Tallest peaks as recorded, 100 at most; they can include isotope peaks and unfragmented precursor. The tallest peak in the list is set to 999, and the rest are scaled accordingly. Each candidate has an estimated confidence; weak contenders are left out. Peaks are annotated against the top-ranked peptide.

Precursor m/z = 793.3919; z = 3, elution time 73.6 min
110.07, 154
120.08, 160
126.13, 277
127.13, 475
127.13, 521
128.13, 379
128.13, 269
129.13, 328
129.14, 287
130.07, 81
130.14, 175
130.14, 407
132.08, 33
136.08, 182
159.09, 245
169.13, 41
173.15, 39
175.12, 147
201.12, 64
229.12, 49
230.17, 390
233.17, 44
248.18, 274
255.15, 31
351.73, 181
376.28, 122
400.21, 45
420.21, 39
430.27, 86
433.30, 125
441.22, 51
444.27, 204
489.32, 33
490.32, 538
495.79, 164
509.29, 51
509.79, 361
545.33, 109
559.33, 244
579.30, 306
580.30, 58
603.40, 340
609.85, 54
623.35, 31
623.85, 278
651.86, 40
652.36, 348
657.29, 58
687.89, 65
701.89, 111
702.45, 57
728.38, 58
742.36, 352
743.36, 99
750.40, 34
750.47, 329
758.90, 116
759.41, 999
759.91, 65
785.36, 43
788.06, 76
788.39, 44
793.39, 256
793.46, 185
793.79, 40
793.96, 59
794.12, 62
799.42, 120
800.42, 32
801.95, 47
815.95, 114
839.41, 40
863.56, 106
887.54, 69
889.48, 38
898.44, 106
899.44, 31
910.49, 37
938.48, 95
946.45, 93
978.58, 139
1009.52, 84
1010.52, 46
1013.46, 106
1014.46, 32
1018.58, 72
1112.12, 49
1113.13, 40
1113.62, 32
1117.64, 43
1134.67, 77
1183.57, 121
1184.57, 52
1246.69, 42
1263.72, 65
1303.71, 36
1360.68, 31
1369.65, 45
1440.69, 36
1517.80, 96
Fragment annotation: 175.12 is y1 +R; 441.22 is y3 +HE; 657.29 is y5 +SE; 785.36 is y6 +Q; 898.44 is y7 +L; 1013.46 is y8 +D; 1183.57 is y10 +GI; 1369.65 is y11 +W; 1440.69 is y12 +A; 579.30 is b3 +[+229.1629]-SFD; 742.36 is b4 +Y; 839.41 is b5 +P; 938.48 is b6 +V; 1009.52 is b7 +A; 910.49 is a6; 793.39 is parent+++; 110.07 is immonium H; 120.08 is immonium F; 136.08 is immonium Y; 159.09 is immonium W; 230.17 is cleaved tag; 126.13 is tag reporter; 127.13 is tag reporter; 127.13 is tag reporter; 128.13 is tag reporter; 128.13 is tag reporter; 129.13 is tag reporter; 129.14 is tag reporter; 130.14 is tag reporter; 130.14 is tag reporter; 580.30 is b3 13C; 743.36 is b4 13C; 899.44 is y7 13C; 1010.52 is b7 13C; 1014.46 is y8 13C; 1184.57 is y10 13C
Shortlist:
- [+229.1629]-SFDYPVAWGIDLQSEHER (near certain)
PTMs: a TMT 6/10/11-plex tag on the N-terminus; Molecular formula: C105[13C]4H157N26[15N]O33; Intensity explained: 46%; Observed mass: 2377.154 Da; Residues the ladder does not order: S1-D3, G9-I10, S14-E15, H16-E17
Probably mixed in: [+229.1629]-K[+229.1629]DGQMVEGVDIFLGGK[+229.1629]/3 at m/z 794.12, with 376.28 is y1; 433.30 is y2; 490.32 is y3; 603.40 is y4; 702.45 is b2; 750.47 is y5; 863.56 is y6; 887.54 is b4; 978.58 is y7; 1018.58 is b5; 1117.64 is b6; 1134.67 is y9; 1246.69 is b7; 1263.72 is y10; 1303.71 is b8; 1517.80 is b10

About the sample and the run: This one is from Synechococcus elongatus PCC 7942 = FACHB-805. The study installs and optimizes an orthogonal degron system for inducible, controlled protein degradation in the cyanobacterium Synechococcus elongatus PCC 7942. Proteome-wide effects were assessed by TMT-labelled quantitative proteomics comparing uninduced cultures with cultures induced for 2 h and 4 h, three replicates each, all multiplexed in one run. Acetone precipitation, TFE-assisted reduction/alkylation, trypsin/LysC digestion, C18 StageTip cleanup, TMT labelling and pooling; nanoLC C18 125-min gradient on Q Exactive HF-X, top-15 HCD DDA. Recorded for this sample: strain: PCC 7942; method: TMT labelling, nanoLC-MS/MS Q Exactive HF-X, HCD DDA; mixed conditions: uninduced, 2 h induced, 4 h induced degron system (3 replicates each). The sample was digested using trypsin.